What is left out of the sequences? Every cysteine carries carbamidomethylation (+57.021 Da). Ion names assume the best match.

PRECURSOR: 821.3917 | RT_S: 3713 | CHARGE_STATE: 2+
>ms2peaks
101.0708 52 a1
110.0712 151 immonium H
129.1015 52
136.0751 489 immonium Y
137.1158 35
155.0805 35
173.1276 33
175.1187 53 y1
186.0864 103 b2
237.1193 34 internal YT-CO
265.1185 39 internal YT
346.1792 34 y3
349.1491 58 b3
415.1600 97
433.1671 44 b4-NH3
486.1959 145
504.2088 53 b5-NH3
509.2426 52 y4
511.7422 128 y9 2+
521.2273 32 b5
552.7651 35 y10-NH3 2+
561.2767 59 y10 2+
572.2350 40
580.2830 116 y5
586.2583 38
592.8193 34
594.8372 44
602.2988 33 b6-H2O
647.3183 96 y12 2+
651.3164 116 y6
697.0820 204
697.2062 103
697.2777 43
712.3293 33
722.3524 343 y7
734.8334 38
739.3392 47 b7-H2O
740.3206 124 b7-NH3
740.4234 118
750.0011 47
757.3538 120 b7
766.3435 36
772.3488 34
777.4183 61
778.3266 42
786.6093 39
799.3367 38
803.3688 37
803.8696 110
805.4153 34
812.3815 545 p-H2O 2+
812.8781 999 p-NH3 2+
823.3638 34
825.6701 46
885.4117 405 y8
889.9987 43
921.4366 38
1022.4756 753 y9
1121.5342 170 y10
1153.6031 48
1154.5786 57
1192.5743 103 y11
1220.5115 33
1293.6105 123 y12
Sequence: QGYTAVHYAAAYGNR
Confidence: firm
Chemical formula: C73H104N22O22; Mass error: -0.4 ppm; Matched intensity: 75%; From protein: Serine/threonine-protein phosphatase 6 regulatory ankyrin repeat subunit C (ANKRD52, Q8NB46); Position in protein: 549-563; Organism: Homo sapiens; Order taken from the database: Q1-G2, G13-N14

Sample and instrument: Organism(s): Homo sapiens. Recorded for this sample: material: cultured cells; method: SILAC triplex (light, medium, heavy), Q Exactive HCD DDA; mixed cell types: embryonic stem cells, embryonic stem cell-derived MSC, bone marrow-derived MSC; extract: chromatin-bound protein fraction; fraction: 11. The enzyme used for digestion was trypsin. Note that fragmentation was by HCD.